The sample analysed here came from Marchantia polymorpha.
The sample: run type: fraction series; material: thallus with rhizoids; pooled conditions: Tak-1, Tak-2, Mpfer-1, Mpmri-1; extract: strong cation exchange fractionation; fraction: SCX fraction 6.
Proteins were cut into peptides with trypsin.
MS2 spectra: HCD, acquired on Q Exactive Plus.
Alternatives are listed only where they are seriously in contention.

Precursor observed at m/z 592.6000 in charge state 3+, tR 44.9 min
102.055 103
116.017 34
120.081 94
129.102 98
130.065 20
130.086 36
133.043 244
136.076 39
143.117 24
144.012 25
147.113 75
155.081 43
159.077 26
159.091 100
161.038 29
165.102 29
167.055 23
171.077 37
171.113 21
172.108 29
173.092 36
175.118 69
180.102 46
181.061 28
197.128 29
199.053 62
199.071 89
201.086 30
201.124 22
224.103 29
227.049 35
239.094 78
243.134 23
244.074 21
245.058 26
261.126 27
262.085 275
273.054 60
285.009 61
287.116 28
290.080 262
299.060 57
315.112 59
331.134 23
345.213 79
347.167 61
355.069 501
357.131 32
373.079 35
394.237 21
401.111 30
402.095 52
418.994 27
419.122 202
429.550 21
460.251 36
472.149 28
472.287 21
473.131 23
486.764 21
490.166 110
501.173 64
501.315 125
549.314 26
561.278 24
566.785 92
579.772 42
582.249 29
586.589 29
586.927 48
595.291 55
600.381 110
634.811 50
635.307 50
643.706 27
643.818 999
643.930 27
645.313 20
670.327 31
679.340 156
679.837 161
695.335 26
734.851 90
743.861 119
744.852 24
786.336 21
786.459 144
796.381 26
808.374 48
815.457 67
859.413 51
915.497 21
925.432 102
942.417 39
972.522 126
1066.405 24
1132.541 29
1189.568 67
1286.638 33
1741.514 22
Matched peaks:
147.113 y1+ +K
345.213 y3+ +PT
501.315 y4+ +R
600.381 y5+ +V
786.459 y6+ +W
915.497 y7+ +E
972.522 y8+ +G
486.764 y8++
1132.541 y9+ +C[Carbamidomethyl]
566.785 y9++
1189.568 y10+ +G
595.291 y10++
1286.638 y11+ +P
643.818 y11++
679.340 y12++ +A
743.861 y13++ +E
808.374 y14++ +E
290.080 b2+ +C[Carbamidomethyl]E
419.122 b3+ +E
490.166 b4+ +A
129.102 y1-H2O+
130.086 y1-NH3+
634.811 y11-H2O++
635.307 y11-NH3++
670.327 y12-H2O++
734.851 y13-H2O++
401.111 b3-H2O+
472.149 b4-H2O+
133.043 a1+
262.085 a2+
586.589 p-H2O+++
586.927 p-NH3+++
155.081 internal PG
173.092 internal EA-CO
201.086 internal EA
315.112 internal PGC[Carbamidomethyl]
501.173 internal PGC[Carbamidomethyl]GE
102.055 immonium E
159.091 immonium W
679.837 y12++ M+1
First choice: C[Carbamidomethyl]EEAPGC[Carbamidomethyl]GEWVRPTK 0.99
Mods: carbamidomethylation on C1 and carbamidomethylation on C7 | Elemental formula: C74H114N22O25S2 | Mass error: +0.8 ppm | Matched intensity: 63% | Cleavages seen: 13 of 14 | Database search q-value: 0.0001 | Residues the ladder does not order: P13-T14